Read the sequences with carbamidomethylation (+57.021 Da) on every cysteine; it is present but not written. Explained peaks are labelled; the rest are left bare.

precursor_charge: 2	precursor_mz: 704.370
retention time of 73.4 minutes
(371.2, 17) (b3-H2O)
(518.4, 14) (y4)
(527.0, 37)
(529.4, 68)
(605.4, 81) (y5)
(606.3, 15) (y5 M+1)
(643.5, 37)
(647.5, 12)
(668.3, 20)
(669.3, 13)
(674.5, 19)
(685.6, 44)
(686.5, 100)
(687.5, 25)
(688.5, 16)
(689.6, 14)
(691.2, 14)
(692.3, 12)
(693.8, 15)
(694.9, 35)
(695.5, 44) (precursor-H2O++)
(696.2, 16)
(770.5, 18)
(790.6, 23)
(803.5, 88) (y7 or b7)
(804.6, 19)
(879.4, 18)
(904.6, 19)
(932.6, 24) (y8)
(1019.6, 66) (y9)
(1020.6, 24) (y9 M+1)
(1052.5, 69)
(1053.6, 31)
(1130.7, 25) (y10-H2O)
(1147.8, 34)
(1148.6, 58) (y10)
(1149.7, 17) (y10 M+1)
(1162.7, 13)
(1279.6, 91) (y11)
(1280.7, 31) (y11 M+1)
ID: KMESEVVSMVLR
ID confidence: 99%
Formula: C59H106N16O19S2
From protein: Sphingosine-1-phosphate lyase (DPL1, Q05567)
Position in protein: 207-218
Organism: Saccharomyces cerevisiae
Measured neutral mass: 1406.725 Da
Order not fixed by the main ion series: E5-V7, M9-R12

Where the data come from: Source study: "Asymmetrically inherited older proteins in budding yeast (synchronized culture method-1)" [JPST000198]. The sample was sourced from Saccharomyces cerevisiae. Sample conditions: material: mother cells; treatment: alpha-factor synchronization; time: one cell cycle after G1 release; fraction: fraction 11. Protease used: trypsin. The experiment used LTQ Orbitrap as its mass spectrometer. Fragments were measured at unit resolution, so match them within 0.5 m/z.